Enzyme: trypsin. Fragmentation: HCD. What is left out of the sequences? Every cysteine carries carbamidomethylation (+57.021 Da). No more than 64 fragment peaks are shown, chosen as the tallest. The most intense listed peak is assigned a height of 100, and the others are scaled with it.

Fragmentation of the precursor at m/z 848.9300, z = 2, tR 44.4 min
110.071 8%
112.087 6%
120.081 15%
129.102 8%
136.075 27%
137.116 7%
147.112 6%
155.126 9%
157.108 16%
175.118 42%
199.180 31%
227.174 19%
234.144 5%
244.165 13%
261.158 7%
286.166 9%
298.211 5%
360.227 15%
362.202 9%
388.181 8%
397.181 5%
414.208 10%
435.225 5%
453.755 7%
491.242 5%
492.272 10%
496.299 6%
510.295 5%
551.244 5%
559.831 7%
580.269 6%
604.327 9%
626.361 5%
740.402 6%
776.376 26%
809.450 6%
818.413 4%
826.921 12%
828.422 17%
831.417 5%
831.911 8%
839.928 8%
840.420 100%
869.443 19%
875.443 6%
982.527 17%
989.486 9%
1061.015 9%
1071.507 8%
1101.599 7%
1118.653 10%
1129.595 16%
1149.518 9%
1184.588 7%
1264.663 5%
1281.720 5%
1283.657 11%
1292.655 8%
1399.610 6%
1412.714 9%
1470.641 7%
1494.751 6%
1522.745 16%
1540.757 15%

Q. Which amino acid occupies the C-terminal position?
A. R, that is, arginine.

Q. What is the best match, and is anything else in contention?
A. RQEVINELFYTER
Estimated confidence: 99%

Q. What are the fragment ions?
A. 175.12 y1; 828.42 y6; 1071.51 y8; 1184.59 y9; 1283.66 y10; 1540.76 y12; 414.21 b3; 626.36 b5; 740.40 b6; 869.44 b7; 435.23 b7(2+); 982.53 b8; 1129.60 b9; 1292.66 b10; 1522.75 b12; 157.11 y1-18; 388.18 y3-17; 551.24 y4-17; 397.18 b3-17; 1101.60 a9; 1264.66 a10; 1494.75 a12; 839.93 precursor-18(2+); 840.42 precursor-17(2+); 261.16 int(LF); 112.09 imm(R-17); 120.08 imm(F); 136.08 imm(Y)

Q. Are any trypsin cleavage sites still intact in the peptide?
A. Yes, 1: after R1.

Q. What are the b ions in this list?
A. b3, b5, b6, b7, b8, b9, b10 and b12.